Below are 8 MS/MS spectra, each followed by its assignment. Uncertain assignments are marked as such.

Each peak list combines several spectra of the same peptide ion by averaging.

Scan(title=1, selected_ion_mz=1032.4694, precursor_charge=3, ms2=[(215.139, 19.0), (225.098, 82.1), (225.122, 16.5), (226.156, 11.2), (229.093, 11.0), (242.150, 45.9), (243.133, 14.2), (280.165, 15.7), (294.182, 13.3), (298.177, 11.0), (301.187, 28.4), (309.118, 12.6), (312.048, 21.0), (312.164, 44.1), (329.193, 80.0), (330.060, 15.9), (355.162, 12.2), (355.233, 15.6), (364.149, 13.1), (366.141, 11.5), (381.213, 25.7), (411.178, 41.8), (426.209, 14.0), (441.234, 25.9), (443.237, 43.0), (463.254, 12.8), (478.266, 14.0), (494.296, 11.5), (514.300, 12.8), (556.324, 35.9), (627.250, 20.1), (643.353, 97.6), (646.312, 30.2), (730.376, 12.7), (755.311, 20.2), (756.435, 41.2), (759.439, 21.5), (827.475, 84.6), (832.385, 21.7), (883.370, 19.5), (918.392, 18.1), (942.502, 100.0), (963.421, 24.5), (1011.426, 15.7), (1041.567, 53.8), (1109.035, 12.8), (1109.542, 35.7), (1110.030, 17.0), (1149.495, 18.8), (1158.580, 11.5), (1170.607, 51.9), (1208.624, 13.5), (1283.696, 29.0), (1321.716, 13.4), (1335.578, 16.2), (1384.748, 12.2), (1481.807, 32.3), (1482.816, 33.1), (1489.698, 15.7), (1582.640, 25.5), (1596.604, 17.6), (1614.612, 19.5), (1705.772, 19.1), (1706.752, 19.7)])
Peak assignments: 329.193 = y3 +PGR; 443.237 = y4 +N; 556.324 = y5 +L; 643.353 = y6 +S; 756.435 = y7 +L; 827.475 = y8 +A; 942.502 = y9 +D; 1041.567 = y10 +V; 1170.607 = y11 +E; 1283.696 = y12 +L; 1384.748 = y13 +T; 1481.807 = y14 +P; 225.098 = b2 +SH; 411.178 = b3 +W; 627.250 = b5 +SE; 755.311 = b6 +Q; 883.370 = b7 +Q; 1011.426 = b8 +Q; 1614.612 = b14; 312.164 = y3-NH3; 426.209 = y4-NH3; 1596.604 = b14-H2O; 215.139 = int TL; 225.122 = int LE-H2O; 243.133 = int LE; 441.234 = int PTLE; 1482.816 = y14 iso1
ID: SHWSEQQQNN(deam)DN(deam)GSPTLEVDALSLNPGR
Confidence: 55%
Alternative assignments: SHWSEQQQN(deam)NDN(deam)GSPTLEVDALSLNPGR [40%]; SHWSEQQQN(deam)N(deam)DNGSPTLEVDALSLNPGR [5%]

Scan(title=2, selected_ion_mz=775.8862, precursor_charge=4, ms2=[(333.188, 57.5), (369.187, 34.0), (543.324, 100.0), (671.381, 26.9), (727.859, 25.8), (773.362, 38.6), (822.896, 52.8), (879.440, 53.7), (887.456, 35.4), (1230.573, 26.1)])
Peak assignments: 333.188 = y3 +GTR; 543.324 = y5 +PI; 671.381 = y6 +Q; 887.456 = y8 +SE; 1230.573 = y11 +NNN(deam); 369.187 = b3 +RPD; 773.362 = b14++; 822.896 = b15++ +V; 879.440 = b16++ +L
ID: RPDGSVIRFDGNAC(cam)VLLNNN(deam)SEQPIGTR
Confidence: 35%
Alternative assignments: RPDGSVIRFDGNAC(cam)VLLN(deam)NNSEQPIGTR [30%]; RPDGSVIRFDGNAC(cam)VLLNN(deam)NSEQPIGTR [25%]

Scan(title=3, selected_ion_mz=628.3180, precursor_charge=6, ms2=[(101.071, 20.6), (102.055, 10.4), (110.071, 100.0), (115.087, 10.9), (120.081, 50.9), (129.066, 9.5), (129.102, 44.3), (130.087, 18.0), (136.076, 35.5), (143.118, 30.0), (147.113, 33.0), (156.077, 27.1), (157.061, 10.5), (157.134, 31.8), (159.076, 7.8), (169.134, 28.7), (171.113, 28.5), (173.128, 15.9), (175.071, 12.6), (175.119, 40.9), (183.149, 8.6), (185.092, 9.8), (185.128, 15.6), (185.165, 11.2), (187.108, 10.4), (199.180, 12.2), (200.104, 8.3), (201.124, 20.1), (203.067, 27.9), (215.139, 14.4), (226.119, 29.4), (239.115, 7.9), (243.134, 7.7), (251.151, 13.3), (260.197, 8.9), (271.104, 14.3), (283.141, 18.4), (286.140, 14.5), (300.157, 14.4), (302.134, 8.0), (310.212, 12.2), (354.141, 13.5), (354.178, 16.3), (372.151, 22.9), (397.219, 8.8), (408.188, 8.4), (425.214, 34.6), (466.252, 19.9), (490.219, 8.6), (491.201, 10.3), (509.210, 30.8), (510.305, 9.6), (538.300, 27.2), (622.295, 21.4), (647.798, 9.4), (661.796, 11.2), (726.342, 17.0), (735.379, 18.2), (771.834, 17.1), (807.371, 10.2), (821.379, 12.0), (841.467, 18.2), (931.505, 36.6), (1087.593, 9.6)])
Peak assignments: 156.077 = y1 +H; 271.104 = y2 +D; 372.151 = y3 +T; 509.210 = y4 +H; 622.295 = y5 +L; 735.379 = y6 +I; 931.505 = y8 +PV; 466.252 = y8++; 1087.593 = y10 +GV; 203.067 = b2 +SD; 302.134 = b3 +V; 726.342 = b8; 354.141 = y3-H2O; 491.201 = y4-H2O; 175.071 = a2; 200.104 = int GAA; 283.141 = int PQG; 310.212 = int PVI; 354.178 = int PQGA; 425.214 = int PQGAA; 538.300 = int PQGAAI; 101.071 = imm Q; 102.055 = imm E; 110.071 = imm H; 136.076 = imm Y
ID: SDVPQGAAILGAISGAHHVHQMAEHYGVPVILHTDH
Confidence: 90%
Alternative assignments: none

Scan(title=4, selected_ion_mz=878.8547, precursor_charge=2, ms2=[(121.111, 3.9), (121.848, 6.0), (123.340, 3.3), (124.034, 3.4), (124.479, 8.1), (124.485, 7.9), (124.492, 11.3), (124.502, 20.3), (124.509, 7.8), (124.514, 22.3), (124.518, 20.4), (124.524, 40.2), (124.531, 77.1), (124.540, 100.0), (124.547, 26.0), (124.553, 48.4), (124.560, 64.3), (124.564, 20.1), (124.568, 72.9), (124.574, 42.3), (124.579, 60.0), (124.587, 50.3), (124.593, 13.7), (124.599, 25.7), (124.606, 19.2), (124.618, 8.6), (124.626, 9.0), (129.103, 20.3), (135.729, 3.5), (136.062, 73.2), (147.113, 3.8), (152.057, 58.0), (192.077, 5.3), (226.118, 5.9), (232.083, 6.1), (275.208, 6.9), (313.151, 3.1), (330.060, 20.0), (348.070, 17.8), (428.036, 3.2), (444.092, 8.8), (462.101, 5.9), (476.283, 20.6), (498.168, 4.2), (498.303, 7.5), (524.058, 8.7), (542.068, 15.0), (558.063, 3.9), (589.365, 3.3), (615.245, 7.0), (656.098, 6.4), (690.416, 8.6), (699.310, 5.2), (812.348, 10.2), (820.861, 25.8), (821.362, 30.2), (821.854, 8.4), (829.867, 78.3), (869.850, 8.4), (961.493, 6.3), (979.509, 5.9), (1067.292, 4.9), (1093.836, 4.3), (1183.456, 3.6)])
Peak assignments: 147.113 = y1 +K; 275.208 = y2 +K; 476.283 = y4 +SN; 589.365 = y5 +I; 690.416 = y6 +T; 979.509 = y9 +SSD; 699.310 = y12++ +NS(ph)H; 1067.292 = b9; 129.103 = y1-H2O; 961.493 = y9-H2O; 1183.456 = b11-H3PO4; 829.867 = precursor-H3PO4++; 869.850 = precursor-H2O++
ID: (ac)-SDDNS(ph)HSSDTISNKK
Confidence: 70%
Alternative assignments: (ac)-SDDNSHS(ph)SDTISNKK [10%]

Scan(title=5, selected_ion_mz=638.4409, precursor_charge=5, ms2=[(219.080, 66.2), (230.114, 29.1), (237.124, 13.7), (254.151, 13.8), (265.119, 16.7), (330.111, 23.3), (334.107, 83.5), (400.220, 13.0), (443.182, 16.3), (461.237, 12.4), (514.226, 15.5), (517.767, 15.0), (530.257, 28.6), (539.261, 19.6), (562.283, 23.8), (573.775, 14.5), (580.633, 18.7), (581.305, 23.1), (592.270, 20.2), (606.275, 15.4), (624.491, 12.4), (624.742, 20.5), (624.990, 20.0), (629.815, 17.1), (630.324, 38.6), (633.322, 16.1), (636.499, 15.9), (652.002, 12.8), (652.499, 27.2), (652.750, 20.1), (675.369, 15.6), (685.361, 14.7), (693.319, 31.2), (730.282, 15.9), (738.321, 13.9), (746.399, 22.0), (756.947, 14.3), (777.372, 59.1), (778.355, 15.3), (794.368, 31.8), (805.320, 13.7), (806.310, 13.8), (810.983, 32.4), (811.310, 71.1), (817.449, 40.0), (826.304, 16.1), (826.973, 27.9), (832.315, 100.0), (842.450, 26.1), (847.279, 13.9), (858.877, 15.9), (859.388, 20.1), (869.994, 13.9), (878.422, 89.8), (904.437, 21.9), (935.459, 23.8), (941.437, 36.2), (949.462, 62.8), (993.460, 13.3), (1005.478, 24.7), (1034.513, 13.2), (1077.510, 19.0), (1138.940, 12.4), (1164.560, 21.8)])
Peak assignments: 443.182 = y4; 514.226 = y5 +A; 738.321 = y7 +SH; 756.947 = y21+++; 832.315 = y23+++ +PE; 219.080 = b2 +SM; 334.107 = b3 +D; 730.282 = b20+++
ID: SMDMTQPEGEHSAHEGMEGM(ox)DM(ox)SHAESAH
Confidence: 30%
Alternative assignments: SMDMTQPEGEHSAHEGM(ox)EGMDM(ox)SHAESAH [25%]; SMDMTQPEGEHSAHEGM(ox)EGM(ox)DMSHAESAH [20%]; SMDM(ox)TQPEGEHSAHEGMEGM(ox)DMSHAESAH [5%]

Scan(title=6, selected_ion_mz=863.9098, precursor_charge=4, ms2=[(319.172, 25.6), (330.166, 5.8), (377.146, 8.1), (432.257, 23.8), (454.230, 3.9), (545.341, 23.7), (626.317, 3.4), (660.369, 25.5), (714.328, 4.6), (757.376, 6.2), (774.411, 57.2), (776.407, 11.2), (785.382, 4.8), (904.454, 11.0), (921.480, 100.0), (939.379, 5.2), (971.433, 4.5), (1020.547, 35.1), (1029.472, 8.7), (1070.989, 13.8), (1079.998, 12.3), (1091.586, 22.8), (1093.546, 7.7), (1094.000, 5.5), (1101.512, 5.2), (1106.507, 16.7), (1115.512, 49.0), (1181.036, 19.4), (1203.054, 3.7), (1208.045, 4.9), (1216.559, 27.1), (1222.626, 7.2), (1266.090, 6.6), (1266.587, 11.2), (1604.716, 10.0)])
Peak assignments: 319.172 = y3 +GSR; 432.257 = y4 +L; 545.341 = y5 +I; 660.369 = y6 +D; 774.411 = y7 +N; 921.480 = y8 +F; 1020.547 = y9 +V; 1091.586 = y10 +A; 1222.626 = y11 +M; 330.166 = b3 +SLE; 1266.587 = b25++; 904.454 = y8-NH3; 1208.045 = b24-H2O++; 377.146 = int FND; 454.230 = int PGLAD
ID: SLEAN(deam)N(deam)GHDGTWIAHPGLADTAMAVFNDILGSR
Confidence: 90%
Alternative assignments: none

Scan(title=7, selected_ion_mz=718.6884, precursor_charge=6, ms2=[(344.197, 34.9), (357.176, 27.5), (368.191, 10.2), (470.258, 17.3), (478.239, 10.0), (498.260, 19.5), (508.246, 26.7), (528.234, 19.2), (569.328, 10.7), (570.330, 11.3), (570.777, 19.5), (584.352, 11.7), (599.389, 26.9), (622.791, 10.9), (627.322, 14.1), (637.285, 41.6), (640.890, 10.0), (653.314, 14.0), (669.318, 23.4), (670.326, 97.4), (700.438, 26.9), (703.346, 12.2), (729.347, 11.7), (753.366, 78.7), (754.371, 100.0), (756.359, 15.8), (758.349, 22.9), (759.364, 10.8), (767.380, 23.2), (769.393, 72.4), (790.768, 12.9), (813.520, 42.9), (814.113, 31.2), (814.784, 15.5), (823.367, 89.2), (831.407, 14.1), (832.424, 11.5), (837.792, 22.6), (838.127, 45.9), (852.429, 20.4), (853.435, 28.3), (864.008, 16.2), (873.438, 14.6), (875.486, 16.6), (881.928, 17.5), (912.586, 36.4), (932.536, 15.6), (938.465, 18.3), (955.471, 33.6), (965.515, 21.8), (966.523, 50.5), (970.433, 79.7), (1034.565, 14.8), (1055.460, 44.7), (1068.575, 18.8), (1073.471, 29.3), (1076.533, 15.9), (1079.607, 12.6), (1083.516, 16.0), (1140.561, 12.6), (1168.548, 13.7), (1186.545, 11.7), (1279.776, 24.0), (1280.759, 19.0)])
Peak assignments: 758.349 = y6; 703.346 = y11++; 767.380 = y12++ +Q; 831.407 = y13++ +Q; 881.928 = y14++ +T; 938.465 = y15++ +L; 1140.561 = y18++ +EFQ; 670.326 = b7; 769.393 = b8 +V; 955.471 = b9 +W; 478.239 = b9++; 627.322 = b12++ +LNA; 498.260 = int PTAVE; 759.364 = y6 iso1
ID: RLGGNGDVWLNANEYPTAVEFQLTQQTLNRYPEC(cam)QPK
Confidence: 90%
Alternative assignments: none

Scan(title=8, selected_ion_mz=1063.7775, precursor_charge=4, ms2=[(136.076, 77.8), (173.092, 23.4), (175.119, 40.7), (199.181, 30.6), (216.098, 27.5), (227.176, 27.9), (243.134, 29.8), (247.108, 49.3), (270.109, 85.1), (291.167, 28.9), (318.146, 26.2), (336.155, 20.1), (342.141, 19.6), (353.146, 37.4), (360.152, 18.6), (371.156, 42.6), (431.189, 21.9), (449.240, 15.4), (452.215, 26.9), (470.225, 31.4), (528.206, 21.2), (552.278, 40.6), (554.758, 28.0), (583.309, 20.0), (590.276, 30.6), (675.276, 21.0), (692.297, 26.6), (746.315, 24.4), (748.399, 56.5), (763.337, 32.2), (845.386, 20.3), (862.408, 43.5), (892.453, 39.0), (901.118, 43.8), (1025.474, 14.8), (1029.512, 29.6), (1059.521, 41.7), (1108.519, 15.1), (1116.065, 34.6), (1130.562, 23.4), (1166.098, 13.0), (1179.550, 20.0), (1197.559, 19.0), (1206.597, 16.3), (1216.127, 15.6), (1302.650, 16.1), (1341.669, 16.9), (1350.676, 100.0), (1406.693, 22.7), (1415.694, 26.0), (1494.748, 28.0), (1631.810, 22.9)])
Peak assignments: 291.167 = y3 +SGK; 552.278 = y5 +NF; 748.399 = y7 +PV; 892.453 = y9 +GS; 1029.512 = y10 +H; 1130.562 = y11 +T; 1494.748 = y15; 1631.810 = y16 +H; 1059.521 = y21++; 1116.065 = y22++ +L; 1216.127 = y24++ +TV; 1350.676 = y27++ +PGD; 360.152 = b4; 431.189 = b5 +A; 692.297 = b7 +NF; 763.337 = b8 +A; 862.408 = b9 +V; 1025.474 = b10 +Y; 1197.559 = b12 +TA; 1341.669 = y27-H2O++; 342.141 = b4-H2O; 528.206 = b6-NH3; 675.276 = b7-NH3; 746.315 = b8-NH3; 845.386 = b9-NH3; 1108.519 = b11-H2O; 1179.550 = b12-H2O; 1406.693 = b14-NH3; 173.092 = int TA; 199.181 = int LL-CO; 216.098 = int SQ; 227.176 = int LL; 243.134 = int LE; 270.109 = int PGD; 318.146 = int YTA-H2O; 336.155 = int YTA; 371.156 = int PGDT; 449.240 = int YTAL; 470.225 = int PGDTV; 583.309 = int PGDTVL; 136.076 = imm Y
ID: SGSQANFAVYTALLEPGDTVLGMNLAHGGHLTHGSPVNFSGK
Confidence: 90%
Alternative assignments: none

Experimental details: This sample is of Escherichia coli origin. Ion dissociation was performed by HCD.